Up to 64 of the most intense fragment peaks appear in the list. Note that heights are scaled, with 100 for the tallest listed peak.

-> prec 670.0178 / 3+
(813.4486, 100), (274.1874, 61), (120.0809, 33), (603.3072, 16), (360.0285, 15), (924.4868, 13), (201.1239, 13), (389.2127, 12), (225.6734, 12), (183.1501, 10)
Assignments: [(274.1874, "y2"), (389.2127, "y3"), (603.3072, "y5"), (813.4486, "y7"), (924.4868, "y8-NH3"), (201.1239, "a2"), (120.0809, "F immonium")]
Candidate sequences:
* IDFSSIFGTVQPIVDDVR (confidence 60%)
* another sequence or form (confidence 40%)
Neutral mass: 2007.032 Da

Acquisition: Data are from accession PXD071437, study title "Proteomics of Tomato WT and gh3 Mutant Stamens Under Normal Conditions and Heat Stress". The sample under study is from Solanum lycopersicum. Stamens ground, lysed in SDT buffer, FASP tryptic digestion, nano-UPLC coupled to Q Exactive Plus orbitrap mass spectrometer. Sample conditions: strain: Micro-Tom; material: stamens from 10 mm floral buds. Protein cleavage by trypsin.